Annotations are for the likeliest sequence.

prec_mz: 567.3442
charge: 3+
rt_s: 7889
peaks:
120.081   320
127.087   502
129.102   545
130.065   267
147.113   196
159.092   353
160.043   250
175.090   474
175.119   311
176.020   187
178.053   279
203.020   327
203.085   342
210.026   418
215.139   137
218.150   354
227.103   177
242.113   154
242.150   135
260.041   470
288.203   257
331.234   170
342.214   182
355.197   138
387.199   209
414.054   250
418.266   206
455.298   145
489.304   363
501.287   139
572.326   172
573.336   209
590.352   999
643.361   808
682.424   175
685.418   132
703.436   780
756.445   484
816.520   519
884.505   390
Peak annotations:
y1-H2O	129.102
y1	147.113
a2	175.090
b2	203.085
int(LT)	215.139
y2	218.150
int(LQ)	242.150
y3	331.234
int(KAAA)	342.214
y4	418.266
y5	489.304
b5	501.287
b6	572.326
y6	590.352
b7	643.361
y7	703.436
b8	756.445
y8	816.520
b9	884.505
Best match: AMVKAAALQLLTASLAK [0.99]
Modifications: none; Molecular formula: C76H138N20O21S; Monoisotopic mass: 1699.0066 Da; Intensity explained: 57%; Backbone bonds with an ion: 13 of 16; Residues the ladder does not order: A1-M2, V3-A5

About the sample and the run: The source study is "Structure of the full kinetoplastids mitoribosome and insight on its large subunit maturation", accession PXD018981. Organisms in this study: Leishmania tarentolae and Trypanosoma cruzi cruzi. The proteins were cleaved with trypsin. Instrument = Q Exactive; fragmentation = HCD.